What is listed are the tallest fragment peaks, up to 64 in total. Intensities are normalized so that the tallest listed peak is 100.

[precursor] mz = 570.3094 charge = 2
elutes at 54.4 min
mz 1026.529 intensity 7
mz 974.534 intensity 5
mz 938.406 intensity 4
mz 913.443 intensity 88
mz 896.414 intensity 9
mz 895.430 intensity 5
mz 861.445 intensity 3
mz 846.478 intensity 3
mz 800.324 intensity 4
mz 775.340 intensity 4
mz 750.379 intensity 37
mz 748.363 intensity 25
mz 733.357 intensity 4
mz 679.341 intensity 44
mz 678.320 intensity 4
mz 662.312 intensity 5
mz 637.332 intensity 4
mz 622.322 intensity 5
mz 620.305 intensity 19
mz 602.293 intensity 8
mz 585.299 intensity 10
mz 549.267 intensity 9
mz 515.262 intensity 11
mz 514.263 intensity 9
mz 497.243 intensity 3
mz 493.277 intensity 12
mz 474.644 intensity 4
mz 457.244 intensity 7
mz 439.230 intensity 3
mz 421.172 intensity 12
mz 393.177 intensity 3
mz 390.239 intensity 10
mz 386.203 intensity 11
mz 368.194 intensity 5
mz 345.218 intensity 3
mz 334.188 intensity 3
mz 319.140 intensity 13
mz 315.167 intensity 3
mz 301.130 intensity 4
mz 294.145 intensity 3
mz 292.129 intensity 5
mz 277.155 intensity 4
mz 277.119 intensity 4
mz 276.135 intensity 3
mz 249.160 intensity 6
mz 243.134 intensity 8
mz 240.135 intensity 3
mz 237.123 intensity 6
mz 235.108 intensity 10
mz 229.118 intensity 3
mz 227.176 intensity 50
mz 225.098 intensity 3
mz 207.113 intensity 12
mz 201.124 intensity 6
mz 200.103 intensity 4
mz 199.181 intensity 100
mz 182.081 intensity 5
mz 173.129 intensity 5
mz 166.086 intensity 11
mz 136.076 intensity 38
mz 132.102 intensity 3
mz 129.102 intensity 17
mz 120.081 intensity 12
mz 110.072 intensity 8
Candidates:
* IIYAGEKAQF (0.99)
PTMs: none; Elemental formula: C54H82N12O15; Calculated monoisotopic mass: 1138.6023 Da; Precursor error: +1.7 ppm; Share of listed intensity explained: 71%; Backbone bonds with an ion: 8 of 9; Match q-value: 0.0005; Protein: Enoyl-CoA hydratase, mitochondrial (ECHS1, P30084); Taxon: Homo sapiens; Precursor neutral mass: 1138.604 Da; Order not shown by the fragments: K7-A8
Fragment annotation: 166.086 -> y1, 294.145 -> y2, 493.277 -> y4, 622.322 -> y5, 679.341 -> y6, 750.379 -> y7, 913.443 -> y8, 1026.529 -> y9, 227.176 -> b2, 390.239 -> b3, 846.478 -> b8, 974.534 -> b9, 276.135 -> y2-H2O, 277.119 -> y2-NH3, 662.312 -> y6-NH3, 733.357 -> y7-NH3, 895.430 -> y8-H2O, 896.414 -> y8-NH3, 199.181 -> a2, 200.103 -> AQ internal, 207.113 -> YA-CO internal, 235.108 -> YA internal, 249.160 -> IY-CO internal, 277.155 -> IY internal, 292.129 -> YAG internal, 315.167 -> GEK internal, 386.203 -> AGEK internal, 421.172 -> YAGE internal, 457.244 -> EKAQ internal, 120.081 -> imm(F), 136.076 -> imm(Y)

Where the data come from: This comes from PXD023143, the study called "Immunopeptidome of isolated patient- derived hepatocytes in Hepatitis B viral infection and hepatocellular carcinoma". Biological source: Homo sapiens. Sample details: extract: HLA-I bound peptides (immunoprecipitation). The peptides went into the measurement without being digested by a protease. MS2 spectra: HCD, acquired on Orbitrap Fusion Lumos.